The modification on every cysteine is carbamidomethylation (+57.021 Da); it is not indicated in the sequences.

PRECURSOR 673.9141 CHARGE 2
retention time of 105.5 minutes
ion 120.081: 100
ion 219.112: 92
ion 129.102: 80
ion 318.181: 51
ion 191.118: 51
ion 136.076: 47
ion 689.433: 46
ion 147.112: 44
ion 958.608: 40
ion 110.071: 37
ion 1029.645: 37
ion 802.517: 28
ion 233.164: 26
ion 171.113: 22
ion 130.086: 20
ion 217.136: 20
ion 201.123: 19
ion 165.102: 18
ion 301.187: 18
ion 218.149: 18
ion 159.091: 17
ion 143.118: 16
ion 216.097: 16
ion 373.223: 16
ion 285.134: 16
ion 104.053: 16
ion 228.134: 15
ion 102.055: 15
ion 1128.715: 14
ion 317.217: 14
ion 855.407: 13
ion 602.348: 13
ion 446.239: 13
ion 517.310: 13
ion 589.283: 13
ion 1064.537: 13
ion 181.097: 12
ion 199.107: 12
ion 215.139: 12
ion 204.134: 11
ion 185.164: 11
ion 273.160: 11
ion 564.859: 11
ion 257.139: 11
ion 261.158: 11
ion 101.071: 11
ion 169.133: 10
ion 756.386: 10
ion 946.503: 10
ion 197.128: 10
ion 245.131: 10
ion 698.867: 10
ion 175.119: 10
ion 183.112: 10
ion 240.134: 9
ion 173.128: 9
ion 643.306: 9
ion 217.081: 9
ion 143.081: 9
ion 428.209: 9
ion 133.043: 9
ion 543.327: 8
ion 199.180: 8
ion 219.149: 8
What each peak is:
- y1, 147.112
- y2, 218.149
- y3, 317.217
- y6, 689.433
- y7, 802.517
- y9, 958.608
- y10, 1029.645
- y11, 1128.715
- y11^2, 564.859
- b2, 219.112
- b3, 318.181
- b5, 446.239
- y1-18, 129.102
- y1-17, 130.086
- y2-17, 201.123
- a2, 191.118
- internal VA-28, 143.118
- internal VA, 171.113
- internal VAG, 228.134
- internal PFK, 373.223
- internal PFKVA, 543.327
- immonium F, 120.081
Peptide: AFVAGVLPFKVAK (confident, 99%)
Theoretical neutral mass: 1345.8122 Da; Precursor error: +1.1 ppm; Matched intensity: 57%; Protein's organism: Homo sapiens; Order not fixed by the main ion series: A1-F2, P8-K10

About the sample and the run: The sample material stems from Homo sapiens. Recorded for this sample: method: strong cation exchange fractionation; extract: strong cation exchange peptide fraction; fraction: SCX fraction X. Proteins were digested with trypsin. Frag. method: HCD.